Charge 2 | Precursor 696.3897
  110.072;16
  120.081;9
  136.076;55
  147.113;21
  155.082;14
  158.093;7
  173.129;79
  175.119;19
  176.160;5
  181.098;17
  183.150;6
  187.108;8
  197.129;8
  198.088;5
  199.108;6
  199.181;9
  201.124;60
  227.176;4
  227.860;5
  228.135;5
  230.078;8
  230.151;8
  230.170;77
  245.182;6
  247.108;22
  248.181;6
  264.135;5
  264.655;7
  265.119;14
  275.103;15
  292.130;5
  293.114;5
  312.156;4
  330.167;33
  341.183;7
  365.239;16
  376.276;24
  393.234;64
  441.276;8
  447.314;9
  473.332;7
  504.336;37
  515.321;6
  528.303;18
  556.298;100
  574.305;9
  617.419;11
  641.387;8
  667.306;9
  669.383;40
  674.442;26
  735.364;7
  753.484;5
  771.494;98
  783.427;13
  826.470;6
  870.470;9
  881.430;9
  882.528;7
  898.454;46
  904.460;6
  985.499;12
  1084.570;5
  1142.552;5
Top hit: SIEYQPGLGAK(tmt) (99%)
Mods: a TMT 6/10/11-plex tag on K11 | Precursor error: -0.8 ppm | Share of listed intensity explained: 44% | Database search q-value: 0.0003 | Protein: RH72958p (Dmel\CG2076, Q9VZ34) | Residues: 176-186 | Organism: Drosophila melanogaster | Stretches of unproven order: S1-I2, Y4-Q5
Explained peaks:
  110.072;16 (?)
  120.081;9 (?)
  136.076;55 (Y immonium)
  147.113;21 (?)
  155.082;14 (?)
  158.093;7 (?)
  173.129;79 (a2+)
  175.119;19 (?)
  176.160;5 (?)
  181.098;17 (?)
  183.150;6 (?)
  187.108;8 (?)
  197.129;8 (?)
  198.088;5 (?)
  199.108;6 (?)
  199.181;9 (?)
  201.124;60 (b2+)
  227.176;4 (?)
  227.860;5 (?)
  228.135;5 (internal GLG)
  230.078;8 (?)
  230.151;8 (?)
  230.170;77 (cleaved tag)
  245.182;6 (?)
  247.108;22 (?)
  248.181;6 (?)
  264.135;5 (?)
  264.655;7 (?)
  265.119;14 (?)
  275.103;15 (?)
  292.130;5 (?)
  293.114;5 (?)
  312.156;4 (b3-H2O+)
  330.167;33 (b3+)
  341.183;7 (?)
  365.239;16 (?)
  376.276;24 (y1+)
  393.234;64 (?)
  441.276;8 (?)
  447.314;9 (y2+)
  473.332;7 (?)
  504.336;37 (y3+)
  515.321;6 (?)
  528.303;18 (?)
  556.298;100 (?)
  574.305;9 (?)
  617.419;11 (y4+)
  641.387;8 (?)
  667.306;9 (?)
  669.383;40 (?)
  674.442;26 (y5+)
  735.364;7 (?)
  753.484;5 (?)
  771.494;98 (y6+)
  783.427;13 (?)
  826.470;6 (?)
  870.470;9 (?)
  881.430;9 (?)
  882.528;7 (y7-NH3+)
  898.454;46 (?)
  904.460;6 (?)
  985.499;12 (?)
  1084.570;5 (?)
  1142.552;5 (?)

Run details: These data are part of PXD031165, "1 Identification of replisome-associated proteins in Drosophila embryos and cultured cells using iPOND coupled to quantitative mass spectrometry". Species sampled: Drosophila melanogaster. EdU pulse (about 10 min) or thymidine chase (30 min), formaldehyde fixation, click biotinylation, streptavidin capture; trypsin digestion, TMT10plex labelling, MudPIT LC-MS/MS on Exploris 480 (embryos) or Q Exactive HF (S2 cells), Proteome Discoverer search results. Sample details: extract: iPOND streptavidin pull-down of EdU-labelled nascent chromatin; multiplexed conditions: EdU pulse and thymidine chase replicates. The peptides result from digestion with trypsin. Fragmentation type: HCD.